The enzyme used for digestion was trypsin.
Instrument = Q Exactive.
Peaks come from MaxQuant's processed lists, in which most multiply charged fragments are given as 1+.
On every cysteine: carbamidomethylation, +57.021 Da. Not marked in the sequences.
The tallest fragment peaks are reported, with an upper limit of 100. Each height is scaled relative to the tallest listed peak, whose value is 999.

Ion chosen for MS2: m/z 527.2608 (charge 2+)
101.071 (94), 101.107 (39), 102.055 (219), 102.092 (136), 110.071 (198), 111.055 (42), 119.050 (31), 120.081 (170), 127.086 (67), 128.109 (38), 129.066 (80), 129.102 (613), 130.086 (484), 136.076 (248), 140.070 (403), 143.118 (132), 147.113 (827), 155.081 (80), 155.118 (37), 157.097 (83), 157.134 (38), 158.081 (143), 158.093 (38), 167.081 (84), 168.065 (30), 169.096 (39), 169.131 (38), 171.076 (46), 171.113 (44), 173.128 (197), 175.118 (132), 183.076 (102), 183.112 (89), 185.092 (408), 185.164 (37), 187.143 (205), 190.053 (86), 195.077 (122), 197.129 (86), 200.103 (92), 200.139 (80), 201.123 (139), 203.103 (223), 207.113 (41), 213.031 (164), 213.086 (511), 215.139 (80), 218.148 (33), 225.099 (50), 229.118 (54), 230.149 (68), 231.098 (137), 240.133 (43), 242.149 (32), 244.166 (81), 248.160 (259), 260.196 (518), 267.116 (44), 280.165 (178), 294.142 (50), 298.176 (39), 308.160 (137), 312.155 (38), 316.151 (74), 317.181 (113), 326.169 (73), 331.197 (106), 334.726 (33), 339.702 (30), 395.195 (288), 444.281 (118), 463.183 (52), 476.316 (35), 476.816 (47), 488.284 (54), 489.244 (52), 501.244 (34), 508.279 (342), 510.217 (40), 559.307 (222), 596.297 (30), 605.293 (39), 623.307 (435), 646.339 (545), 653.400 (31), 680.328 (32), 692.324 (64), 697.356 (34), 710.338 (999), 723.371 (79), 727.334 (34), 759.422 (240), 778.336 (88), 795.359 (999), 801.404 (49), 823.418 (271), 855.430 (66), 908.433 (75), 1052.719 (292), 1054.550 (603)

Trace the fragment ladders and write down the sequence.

The uncharged mass of the precursor at m/z 527.2608 (2+) is 1052.507 Da.

y ions: C-terminus first, starting mass water plus a proton (19.018):
y1 147.113: +128.095 = K
y2 248.160: +101.047 = T
y3 395.195: +147.035 = M(+15.99)
y4 508.279: +113.084 = L/I
y5 623.307: +115.028 = D
y6 710.338: +87.031 = S
y7 823.418: +113.080 = L/I
Whole peptide (MH+) minus the last y ion: 230.10 = a gap that fits E + T, or M + V (order open)

Combined: [230.10 Da]LSDLM(+15.99)TK. These steps give only the mass of each gap. Mass does not tell L from I, so L stands for either.

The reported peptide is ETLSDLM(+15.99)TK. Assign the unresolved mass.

230.10 Da is ET, whose residues add up to 230.090.
The whole peptide comes to 1052.506 Da, against 1052.507 measured.

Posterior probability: 99%
Fragment annotation:
mz,ion
101.107,immonium K
102.055,a1
129.102,y1-H2O
130.086,y1-NH3
147.113,y1
203.103,a2
213.086,b2-H2O
230.149,y2-H2O
231.098,b2
248.160,y2
312.155,y5^2
316.151,int(LSD)
326.169,b3-H2O
331.197,y3-CH4SO
395.195,y3
444.281,y4-CH4SO
463.183,int(SDLM(+15.99))
508.279,y4
559.307,y5-CH4SO
605.293,y5-H2O
623.307,y5
646.339,y6-CH4SO
692.324,y6-H2O
710.338,y6
759.422,y7-CH4SO
823.418,y7